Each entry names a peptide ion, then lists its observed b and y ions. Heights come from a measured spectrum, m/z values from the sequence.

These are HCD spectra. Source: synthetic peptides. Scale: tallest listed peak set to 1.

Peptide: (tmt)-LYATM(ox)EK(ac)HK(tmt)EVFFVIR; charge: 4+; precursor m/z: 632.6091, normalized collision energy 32
[175.119,0.23] [y1] / [288.203,0.03] [y2] / [343.254,0.04] [b1] /
[387.271,0.06] [y3] / [468.617,0.15] [y9^3] / [506.318,0.08] [b2] /
[525.319,0.30] [y10^3] / [534.340,0.12] [y4] / [540.306,0.23] [b9^3] /
[562.797,0.04] [b7^2] / [568.333,0.05] [y11^3] / [577.355,0.21] [b3] /
[583.320,0.35] [b10^3] / [631.326,0.14] [b8^2] / [633.892,0.77] [y8^2] /
[665.366,0.11] [b12^3] / [678.402,0.20] [b4] / [681.408,0.40] [y5] /
[702.422,1.00] [y9^2] / [714.388,0.08] [b13^3] / [747.411,0.09] [b14^3] /
[780.477,0.16] [y6] / [785.106,0.03] [b15^3] / [787.474,0.27] [y10^2] /
[825.438,0.05] [b5] / [851.996,0.18] [y11^2] / [909.519,0.27] [y7] /
[925.513,0.03] [y12^2] / [954.480,0.08] [b6] / [1124.586,0.06] [b7]

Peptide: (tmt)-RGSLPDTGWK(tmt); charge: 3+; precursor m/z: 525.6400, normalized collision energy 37
[193.639,0.02] [b1^2] / [222.150,0.02] [b2^2] / [265.666,0.08] [b3^2] /
[281.681,0.02] [y2^2] / [322.208,0.07] [b4^2] / [370.734,0.09] [b5^2] /
[376.276,0.52] [y1] / [386.271,0.03] [b1] / [428.248,1.00] [b6^2] /
[466.756,0.04] [y6^2] / [478.772,0.07] [b7^2] / [507.283,0.12] [b8^2] /
[530.325,0.05] [b3] / [562.355,0.24] [y2] / [600.322,0.03] [b9^2] /
[619.377,0.38] [y3] / [643.409,0.13] [b4] / [720.424,0.38] [y4] /
[835.451,0.14] [y5] / [855.489,0.16] [b6] / [932.504,0.09] [y6] /
[956.536,0.02] [b7] / [1013.558,0.08] [b8]

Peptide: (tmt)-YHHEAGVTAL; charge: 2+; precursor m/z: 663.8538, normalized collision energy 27
[132.102,0.01] [y1] / [203.139,0.04] [y2] / [304.187,0.10] [y3] /
[393.234,0.02] [b1] / [403.255,0.01] [y4] / [434.219,0.18] [b5^2] /
[460.277,0.02] [y5] / [462.730,0.62] [b6^2] / [512.264,1.00] [b7^2] /
[530.292,0.11] [b2] / [531.314,0.06] [y6] / [562.788,0.75] [b8^2] /
[598.307,0.78] [b9^2] / [660.356,0.02] [y7] / [667.351,0.10] [b3] /
[796.394,0.12] [b4] / [797.415,0.06] [y8] / [867.431,0.05] [b5] /
[924.453,0.03] [b6] / [1023.521,0.09] [b7]

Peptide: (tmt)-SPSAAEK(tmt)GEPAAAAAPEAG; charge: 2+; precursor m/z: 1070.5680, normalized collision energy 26
[317.202,0.05] [b1] / [373.172,0.24] [y4] / [444.209,0.06] [y5] /
[586.283,0.01] [y7] / [643.361,0.01] [b5] / [658.367,0.05] [b9^2] /
[742.411,0.03] [b11^2] / [772.404,0.02] [b6] / [777.930,0.08] [b12^2] /
[813.449,0.13] [b13^2] / [825.410,0.05] [y10] / [848.967,0.28] [b14^2] /
[884.486,1.00] [b15^2] / [912.470,0.02] [y18^2] / [933.012,0.01] [b16^2] /
[997.533,0.12] [b17^2] / [1033.052,0.15] [b18^2] / [1129.662,0.01] [b7] /
[1315.726,0.04] [b9] / [1696.927,0.01] [b14] / [1767.964,0.03] [b15]

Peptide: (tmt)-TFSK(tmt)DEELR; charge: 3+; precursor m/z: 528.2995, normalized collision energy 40
[175.119,1.00] [y1] / [288.203,0.55] [y2] / [331.218,0.20] [b1] /
[417.246,0.19] [y3] / [461.792,0.15] [b4^2] / [478.286,0.14] [b2] /
[509.790,0.03] [y6^2] / [519.305,0.83] [b5^2] / [546.288,0.56] [y4] /
[553.306,0.09] [y7^2] / [565.318,0.09] [b3] / [583.827,0.51] [b6^2] /
[626.840,0.21] [y8^2] / [648.348,0.63] [b7^2] / [661.315,0.09] [y5] /
[704.890,0.24] [b8^2] / [1018.573,0.01] [y6] / [1105.605,0.03] [y7]

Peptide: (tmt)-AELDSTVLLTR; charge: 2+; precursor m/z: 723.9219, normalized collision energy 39
[175.119,1.00] [y1] / [276.167,0.17] [y2] / [301.207,0.43] [b1] /
[389.251,0.11] [y3] / [430.250,0.51] [b2] / [502.335,0.09] [y4] /
[543.334,0.13] [b3] / [601.403,0.05] [y5] / [658.361,0.45] [b4] /
[745.393,0.11] [b5] / [789.483,0.54] [y7] / [846.441,0.34] [b6] /
[904.510,0.10] [y8] / [945.509,0.29] [b7] / [1017.594,0.13] [y9] /
[1058.593,0.16] [b8] / [1146.636,0.10] [y10] / [1171.677,0.04] [b9]

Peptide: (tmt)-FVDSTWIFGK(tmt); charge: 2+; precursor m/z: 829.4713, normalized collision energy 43
[376.276,0.28] [y1] / [377.239,0.87] [b1] / [433.297,0.60] [y2] /
[476.307,0.30] [b2] / [580.366,0.70] [y3] / [591.334,1.00] [b3] /
[678.366,0.34] [b4] / [693.450,0.26] [y4] / [779.414,0.50] [b5] /
[879.529,0.11] [y5] / [965.493,0.23] [b6] / [980.577,0.04] [y6] /
[1067.609,0.08] [y7] / [1078.577,0.11] [b7] / [1182.636,0.04] [y8] /
[1225.646,0.04] [b8] / [1281.704,0.03] [y9]

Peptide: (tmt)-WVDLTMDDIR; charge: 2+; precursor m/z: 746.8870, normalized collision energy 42
[175.119,0.41] [y1] / [288.203,1.00] [y2] / [403.230,0.10] [y3] /
[416.250,0.21] [b1] / [515.318,0.07] [b2] / [630.345,0.35] [b3] /
[649.297,0.02] [y5] / [743.429,0.08] [b4] / [750.345,0.02] [y6] /
[844.477,0.06] [b5] / [863.429,0.10] [y7] / [978.456,0.03] [y8] /
[1077.525,0.03] [y9] / [1090.544,0.02] [b7] / [1205.571,0.04] [b8]

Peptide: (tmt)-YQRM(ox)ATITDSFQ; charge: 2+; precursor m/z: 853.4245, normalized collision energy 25
[147.076,0.27] [y1] / [294.145,0.23] [y2] / [381.177,0.04] [y3] /
[393.234,0.06] [b1] / [496.204,0.03] [y4] / [498.760,0.04] [b6^2] /
[521.292,0.04] [b2] / [555.302,0.07] [b7^2] / [597.251,0.09] [y5] /
[605.826,0.09] [b8^2] / [663.340,1.00] [b9^2] / [677.393,0.02] [b3] /
[706.856,0.28] [b10^2] / [710.336,0.03] [y6] / [780.390,0.30] [b11^2] /
[824.429,0.02] [b4] / [895.466,0.02] [b5] / [996.513,0.02] [b6] /
[1109.598,0.08] [b7] / [1210.645,0.02] [b8] / [1325.672,0.05] [b9] /
[1412.704,0.05] [b10] / [1559.773,0.03] [b11]

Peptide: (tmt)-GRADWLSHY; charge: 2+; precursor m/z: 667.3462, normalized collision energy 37
[182.081,0.03] [y1] / [315.182,0.99] [b4^2] / [319.140,0.59] [y2] /
[406.172,0.21] [y3] / [408.222,0.17] [b5^2] / [443.293,0.08] [b2] /
[464.764,0.21] [b6^2] / [508.280,0.23] [b7^2] / [514.330,0.06] [b3] /
[519.256,0.04] [y4] / [576.809,0.16] [b8^2] / [629.357,1.00] [b4] /
[705.336,0.06] [y5] / [815.436,0.33] [b5] / [928.520,0.21] [b6] /
[1015.552,0.36] [b7]

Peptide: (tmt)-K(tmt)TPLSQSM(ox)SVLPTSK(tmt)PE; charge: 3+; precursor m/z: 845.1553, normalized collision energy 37
[148.060,0.04] [y1] / [245.113,0.20] [y2] / [294.218,0.05] [b1^2] /
[344.742,0.16] [b2^2] / [444.255,0.08] [y6^2] / [449.810,0.25] [b4^2] /
[493.326,0.25] [b5^2] / [557.355,0.50] [b6^2] / [587.428,0.26] [b1] /
[600.871,0.71] [b7^2] / [602.371,0.12] [y3] / [674.389,0.28] [b8^2] /
[688.476,0.20] [b2] / [689.403,0.24] [y4] / [717.905,0.45] [b9^2] /
[767.439,0.11] [b10^2] / [790.451,0.18] [y5] / [823.981,0.05] [b11^2] /
[887.504,1.00] [y6] / [898.613,0.10] [b4] / [985.645,0.07] [b5] /
[1000.588,0.18] [y7] / [1099.656,0.03] [y8] / [1113.703,0.07] [b6] /
[1186.688,0.04] [y9] / [1200.735,0.05] [b7] / [1533.871,0.02] [b10]

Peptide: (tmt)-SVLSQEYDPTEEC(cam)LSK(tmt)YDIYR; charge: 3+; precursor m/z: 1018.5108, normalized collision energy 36
[175.119,0.23] [y1] / [317.202,0.22] [b1] / [338.182,0.05] [y2] /
[416.271,0.28] [b2] / [451.266,0.42] [y3] / [529.355,0.28] [b3] /
[566.293,0.06] [y4] / [587.327,0.05] [y7^2] / [616.387,0.15] [b4] /
[723.884,0.09] [y9^2] / [729.357,0.06] [y5] / [744.445,0.12] [b5] /
[788.406,0.09] [y10^2] / [852.927,0.03] [y11^2] / [873.488,0.25] [b6] /
[951.977,1.00] [y13^2] / [1036.551,0.11] [b7] / [1086.615,0.03] [y6] /
[1091.022,0.05] [y15^2] / [1151.578,0.77] [b8] / [1155.543,0.03] [y16^2] /
[1173.646,0.09] [y7] / [1263.089,0.05] [y18^2] / [1286.731,0.03] [y8] /
[1302.133,0.11] [b18^2] / [1319.631,0.03] [y19^2] / [1349.679,0.02] [b10] /
[1440.207,0.06] [b20^2] / [1446.761,0.06] [y9] / [1575.804,0.03] [y10] /
[1902.947,0.03] [y13]

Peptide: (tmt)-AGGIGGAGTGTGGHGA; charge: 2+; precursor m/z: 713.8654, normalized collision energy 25
[284.135,0.17] [y3] / [301.207,0.04] [b1] / [341.157,0.06] [y4] /
[358.229,0.02] [b2] / [398.178,0.08] [y5] / [415.250,0.02] [b3] /
[499.226,0.03] [y6] / [528.334,0.07] [b4] / [556.247,0.08] [y7] /
[585.356,0.03] [b5] / [640.831,1.00] [b14^2] / [642.377,0.03] [b6] /
[657.295,0.03] [y8] / [669.342,0.51] [b15^2] / [770.436,0.04] [b8] /
[785.354,0.02] [y10] / [842.375,0.01] [y11] / [871.484,0.06] [b9] /
[899.397,0.05] [y12] / [928.505,0.04] [b10] / [1029.553,0.06] [b11] /
[1086.574,0.04] [b12] / [1126.524,0.03] [y15] / [1143.596,0.15] [b13]